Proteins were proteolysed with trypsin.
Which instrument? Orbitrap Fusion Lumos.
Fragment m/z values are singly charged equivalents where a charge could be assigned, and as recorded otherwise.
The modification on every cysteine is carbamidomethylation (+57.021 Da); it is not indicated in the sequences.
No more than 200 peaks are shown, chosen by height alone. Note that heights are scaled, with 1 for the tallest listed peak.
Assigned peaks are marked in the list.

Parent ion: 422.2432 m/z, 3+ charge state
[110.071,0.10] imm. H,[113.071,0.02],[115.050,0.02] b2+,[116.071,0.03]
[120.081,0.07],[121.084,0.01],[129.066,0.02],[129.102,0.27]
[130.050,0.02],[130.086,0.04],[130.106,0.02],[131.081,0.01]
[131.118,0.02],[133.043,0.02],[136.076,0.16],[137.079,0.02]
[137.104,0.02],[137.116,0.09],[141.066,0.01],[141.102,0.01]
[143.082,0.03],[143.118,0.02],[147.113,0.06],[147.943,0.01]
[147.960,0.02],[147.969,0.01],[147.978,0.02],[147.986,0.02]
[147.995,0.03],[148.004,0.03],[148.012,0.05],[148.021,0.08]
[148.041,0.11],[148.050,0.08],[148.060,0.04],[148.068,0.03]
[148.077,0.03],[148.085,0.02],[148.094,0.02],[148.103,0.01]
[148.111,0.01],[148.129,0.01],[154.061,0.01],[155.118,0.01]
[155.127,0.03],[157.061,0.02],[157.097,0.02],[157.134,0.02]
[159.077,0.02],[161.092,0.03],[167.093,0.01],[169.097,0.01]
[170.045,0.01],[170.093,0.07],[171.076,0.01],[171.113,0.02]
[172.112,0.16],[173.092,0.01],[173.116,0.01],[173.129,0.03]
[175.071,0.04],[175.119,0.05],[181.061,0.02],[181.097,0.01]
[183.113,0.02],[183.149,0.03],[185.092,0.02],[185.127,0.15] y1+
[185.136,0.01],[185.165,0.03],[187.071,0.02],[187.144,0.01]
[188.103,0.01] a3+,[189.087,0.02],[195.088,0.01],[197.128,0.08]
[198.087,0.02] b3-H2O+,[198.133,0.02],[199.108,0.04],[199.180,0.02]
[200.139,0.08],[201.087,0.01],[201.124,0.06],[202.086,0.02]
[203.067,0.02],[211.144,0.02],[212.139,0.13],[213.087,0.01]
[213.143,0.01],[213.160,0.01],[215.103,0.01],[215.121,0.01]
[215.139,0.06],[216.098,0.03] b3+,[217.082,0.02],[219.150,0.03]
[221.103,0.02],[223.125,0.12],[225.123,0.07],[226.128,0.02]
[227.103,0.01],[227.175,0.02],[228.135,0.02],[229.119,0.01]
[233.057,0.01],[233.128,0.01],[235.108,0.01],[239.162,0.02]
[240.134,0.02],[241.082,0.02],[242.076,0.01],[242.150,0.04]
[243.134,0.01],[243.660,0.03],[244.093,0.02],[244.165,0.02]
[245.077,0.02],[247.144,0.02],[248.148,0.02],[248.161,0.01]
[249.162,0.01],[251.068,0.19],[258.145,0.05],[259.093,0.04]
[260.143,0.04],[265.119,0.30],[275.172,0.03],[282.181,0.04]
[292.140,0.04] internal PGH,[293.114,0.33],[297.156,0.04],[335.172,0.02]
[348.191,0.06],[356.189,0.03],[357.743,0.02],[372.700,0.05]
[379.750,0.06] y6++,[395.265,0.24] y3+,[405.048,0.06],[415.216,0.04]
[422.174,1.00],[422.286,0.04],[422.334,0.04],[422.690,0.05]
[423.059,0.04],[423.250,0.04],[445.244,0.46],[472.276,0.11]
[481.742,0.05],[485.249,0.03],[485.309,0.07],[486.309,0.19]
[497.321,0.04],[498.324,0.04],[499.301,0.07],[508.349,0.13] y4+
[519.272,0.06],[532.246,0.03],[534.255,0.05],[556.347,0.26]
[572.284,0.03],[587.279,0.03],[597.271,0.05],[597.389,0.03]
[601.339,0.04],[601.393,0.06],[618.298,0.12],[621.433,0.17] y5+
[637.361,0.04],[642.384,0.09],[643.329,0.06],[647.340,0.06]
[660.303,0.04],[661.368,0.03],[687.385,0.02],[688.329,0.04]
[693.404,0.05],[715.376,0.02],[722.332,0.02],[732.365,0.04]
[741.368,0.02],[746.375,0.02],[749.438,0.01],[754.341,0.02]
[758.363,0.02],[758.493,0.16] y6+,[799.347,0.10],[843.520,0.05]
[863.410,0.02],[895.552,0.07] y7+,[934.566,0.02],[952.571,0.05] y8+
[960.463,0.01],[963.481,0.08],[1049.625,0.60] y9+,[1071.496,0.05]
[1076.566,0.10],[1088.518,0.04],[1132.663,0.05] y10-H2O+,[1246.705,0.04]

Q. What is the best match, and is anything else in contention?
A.
#1 GGTPGHHLLPLR(+10), near certain, 99%

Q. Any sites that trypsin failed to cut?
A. The peptide contains none.

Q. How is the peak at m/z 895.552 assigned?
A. The identity of the m/z 895.552 peak is y7+: the last 7 residues (HHLLPLR), charge 1+.

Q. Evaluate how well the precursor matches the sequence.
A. Error in ppm: +0.2 (calculated m/z 422.2431).